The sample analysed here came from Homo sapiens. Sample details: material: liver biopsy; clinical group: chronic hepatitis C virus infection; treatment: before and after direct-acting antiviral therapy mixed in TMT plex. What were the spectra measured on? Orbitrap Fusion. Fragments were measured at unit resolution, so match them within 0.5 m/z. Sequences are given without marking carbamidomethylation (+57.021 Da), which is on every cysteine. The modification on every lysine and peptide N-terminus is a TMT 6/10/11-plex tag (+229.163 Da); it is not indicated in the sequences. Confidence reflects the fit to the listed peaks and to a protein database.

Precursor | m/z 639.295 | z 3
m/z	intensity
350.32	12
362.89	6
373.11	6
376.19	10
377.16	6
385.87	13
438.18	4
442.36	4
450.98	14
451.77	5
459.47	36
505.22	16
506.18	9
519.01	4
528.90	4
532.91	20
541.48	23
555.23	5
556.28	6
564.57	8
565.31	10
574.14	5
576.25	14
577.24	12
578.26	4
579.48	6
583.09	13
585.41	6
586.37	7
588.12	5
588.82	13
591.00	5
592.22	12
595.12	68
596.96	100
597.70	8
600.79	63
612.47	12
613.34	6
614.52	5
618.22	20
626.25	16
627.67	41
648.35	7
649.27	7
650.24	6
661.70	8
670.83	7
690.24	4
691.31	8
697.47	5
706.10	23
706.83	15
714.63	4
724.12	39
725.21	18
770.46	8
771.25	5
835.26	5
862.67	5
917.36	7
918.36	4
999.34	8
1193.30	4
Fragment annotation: 373.11 (y3 +PTR) | 724.12 (y6 +PSS[Phospho]) | 999.34 (y8 +FQ) | 438.18 (b2 +AH) | 585.41 (b3 +F) | 350.32 (b4 2+ +N) | 770.46 (b5 +A) | 385.87 (b5 2+) | 917.36 (b6 +M[Oxidation]) | 459.47 (b6 2+) | 532.91 (b7 2+ +F) | 596.96 (b8 2+ +Q) | 442.36 (y4-H3PO4) | 626.25 (y6-H3PO4) | 725.21 (y6 isotope) | 918.36 (b6 isotope)
Match: AHFNAM[Oxidation]FQPSS[Phospho]PTR (prob. 85%) or AHFNAM[Oxidation]FQPS[Phospho]SPTR (prob. 10%)
Same sequence; the site is what is uncertain.
Formula: C78[13C]4H124N22[15N]O26PS
Calculated monoisotopic mass: 1914.8651 Da
Protein's organism: Homo sapiens
Order taken from the database: A1-H2, P9-S11, P12-R14